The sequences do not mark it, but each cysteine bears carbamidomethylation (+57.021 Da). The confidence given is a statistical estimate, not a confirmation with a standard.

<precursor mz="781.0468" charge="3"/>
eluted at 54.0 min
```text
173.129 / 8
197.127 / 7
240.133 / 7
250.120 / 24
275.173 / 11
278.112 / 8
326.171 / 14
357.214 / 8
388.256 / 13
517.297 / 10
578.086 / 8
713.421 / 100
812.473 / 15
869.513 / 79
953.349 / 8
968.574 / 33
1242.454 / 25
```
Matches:
1. NYDGSWTEYGSLVGVPVELGAK - 0.90
Modified residues: none; Formula: C106H157N25O35; Monoisotopic mass: 2340.1274 Da; Error: -3.8 ppm; Matched intensity: 94%; Bonds covered: 9 of 21; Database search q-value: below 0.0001; From protein: Sulfurtransferase (RAM_46225, A0A9R0P7P1); Position in protein: 257-278; Organism: Amycolatopsis mediterranei; Precursor neutral mass: 2340.119 Da; Order not shown by the fragments: N1-Y2, D3-E8, Y9-L12, P16-V17, G20-K22
Annotation:
```text
173.129 / 8 [?]
197.127 / 7 [int. VP]
240.133 / 7 [?]
250.120 / 24 [a(2)]
275.173 / 11 [y(3)]
278.112 / 8 [b(2)]
326.171 / 14 [int. PVE]
357.214 / 8 [y(7) 2+]
388.256 / 13 [y(4)]
517.297 / 10 [y(5)]
578.086 / 8 [?]
713.421 / 100 [y(7)]
812.473 / 15 [y(8)]
869.513 / 79 [y(9)]
953.349 / 8 [b(8)]
968.574 / 33 [y(10)]
1242.454 / 25 [b(11)-H2O]
```

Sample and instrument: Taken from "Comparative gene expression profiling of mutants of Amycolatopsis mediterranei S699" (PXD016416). Sample from Amycolatopsis mediterranei S699. Proteolysis: trypsin. Acquisition was done on Q Exactive.